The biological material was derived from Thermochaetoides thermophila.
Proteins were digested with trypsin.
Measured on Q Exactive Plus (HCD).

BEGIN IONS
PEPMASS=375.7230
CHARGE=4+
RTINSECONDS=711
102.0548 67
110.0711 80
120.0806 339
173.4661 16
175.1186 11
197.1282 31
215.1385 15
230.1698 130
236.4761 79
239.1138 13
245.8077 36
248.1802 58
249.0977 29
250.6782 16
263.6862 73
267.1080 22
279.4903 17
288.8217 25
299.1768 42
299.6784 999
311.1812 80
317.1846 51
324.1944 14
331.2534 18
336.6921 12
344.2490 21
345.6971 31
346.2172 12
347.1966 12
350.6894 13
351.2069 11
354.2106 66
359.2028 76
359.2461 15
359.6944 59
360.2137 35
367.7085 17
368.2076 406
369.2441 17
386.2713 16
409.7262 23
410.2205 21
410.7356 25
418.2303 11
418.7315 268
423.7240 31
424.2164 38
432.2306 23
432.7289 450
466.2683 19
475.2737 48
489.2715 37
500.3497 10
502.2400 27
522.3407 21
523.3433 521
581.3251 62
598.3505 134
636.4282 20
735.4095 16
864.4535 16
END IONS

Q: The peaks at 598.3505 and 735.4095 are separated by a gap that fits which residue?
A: It works out to 137.0590, which fits histidine (H) (residue mass 137.0589).

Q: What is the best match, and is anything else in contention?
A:
1. [TMT6plex]-RPDHEIFK[TMT6plex] - high, 99%

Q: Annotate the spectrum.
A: 523.3433 y2, 636.4282 y3, 386.2713 b1, 598.3505 b3, 299.6784 b3^2, 735.4095 b4, 368.2076 b4^2, 245.8077 b4^3, 864.4535 b5, 432.7289 b5^2, 288.8217 b5^3, 489.2715 b6^2, 359.2461 y1-NH3, 581.3251 b3-NH3, 359.2028 b4-H2O^2, 359.6944 b4-NH3^2, 423.7240 b5-H2O^2, 424.2164 b5-NH3^2, 239.1138 internal-HE-CO, 249.0977 internal-HE-H2O, 267.1080 internal-HE, 102.0548 imm E, 110.0711 imm H, 120.0806 imm F, 230.1698 cleaved tag

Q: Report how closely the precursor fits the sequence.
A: By calculation the m/z is 375.7238, which means an error of -2.2 ppm.

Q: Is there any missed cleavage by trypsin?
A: None.